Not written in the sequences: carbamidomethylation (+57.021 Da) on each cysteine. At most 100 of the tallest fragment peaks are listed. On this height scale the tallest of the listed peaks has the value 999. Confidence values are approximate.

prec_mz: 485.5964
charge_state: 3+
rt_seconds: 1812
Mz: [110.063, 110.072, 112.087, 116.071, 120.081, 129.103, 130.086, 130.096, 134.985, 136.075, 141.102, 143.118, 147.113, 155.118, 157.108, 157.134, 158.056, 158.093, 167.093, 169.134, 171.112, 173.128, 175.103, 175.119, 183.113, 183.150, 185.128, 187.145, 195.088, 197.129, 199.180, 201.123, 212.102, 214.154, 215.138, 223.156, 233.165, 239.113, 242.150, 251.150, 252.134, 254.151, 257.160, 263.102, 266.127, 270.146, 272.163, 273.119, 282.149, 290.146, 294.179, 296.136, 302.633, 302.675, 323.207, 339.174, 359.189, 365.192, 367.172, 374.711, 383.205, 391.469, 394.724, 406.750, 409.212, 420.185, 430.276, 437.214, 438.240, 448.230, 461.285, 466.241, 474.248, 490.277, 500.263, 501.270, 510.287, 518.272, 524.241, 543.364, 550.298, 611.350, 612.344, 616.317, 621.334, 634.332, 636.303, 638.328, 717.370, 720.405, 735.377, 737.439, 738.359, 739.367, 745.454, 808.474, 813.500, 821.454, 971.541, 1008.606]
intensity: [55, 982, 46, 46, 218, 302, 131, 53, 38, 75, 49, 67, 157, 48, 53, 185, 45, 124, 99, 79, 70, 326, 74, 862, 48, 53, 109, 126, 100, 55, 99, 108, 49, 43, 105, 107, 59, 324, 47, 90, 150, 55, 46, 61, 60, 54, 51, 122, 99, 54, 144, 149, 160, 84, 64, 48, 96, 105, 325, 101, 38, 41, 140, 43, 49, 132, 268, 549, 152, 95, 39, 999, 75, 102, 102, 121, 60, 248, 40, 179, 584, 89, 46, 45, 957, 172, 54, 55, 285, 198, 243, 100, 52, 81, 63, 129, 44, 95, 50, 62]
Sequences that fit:
1. THGAVPATVAIFDR, 99%
Matched intensity: 66% | Bonds covered: 12 of 13 | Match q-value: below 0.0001 | Protein match: Pseudouridine metabolizing bifunctional protein (EmuJ_001035600, A0A068YDK4) | Location: 83-96 | Measured neutral mass: 1453.767 Da
Peaks accounted for:
ion	m/z
y1	175.119
y2	290.146
y3	437.214
y4	550.298
y5	621.334
y6	720.405
y7	821.454
b2	239.113
b3	296.136
b4	367.172
b5	466.241
b6^2	282.149
b7	634.332
b8	735.377
y1-H2O	157.108
y1-NH3	158.093
y2-NH3	273.119
y3-NH3	420.185
b5-H2O	448.230
b7-H2O	616.317
b8-H2O	717.370
b8-H2O^2	359.189
int AV-CO	143.118
int AI-CO	157.134
int HG-CO	167.093
int VP-CO	169.134
int AV	171.112
int TV-CO	173.128
int TV-H2O	183.113
int AI	185.128
int HG	195.088
int VP	197.129
int TV	201.123
int PAT-H2O	252.134
int ATV-H2O	254.151
int FD	263.102
int HGA	266.127
int PAT	270.146
int ATV	272.163
int HGAV	365.192
H immonium	110.072
R-NH3 immonium	112.087
F immonium	120.081

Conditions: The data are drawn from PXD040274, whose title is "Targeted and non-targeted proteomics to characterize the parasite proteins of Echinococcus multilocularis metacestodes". The sample was sourced from Echinococcus multilocularis. Proteolysis: trypsin. The data were collected using HCD fragmentation.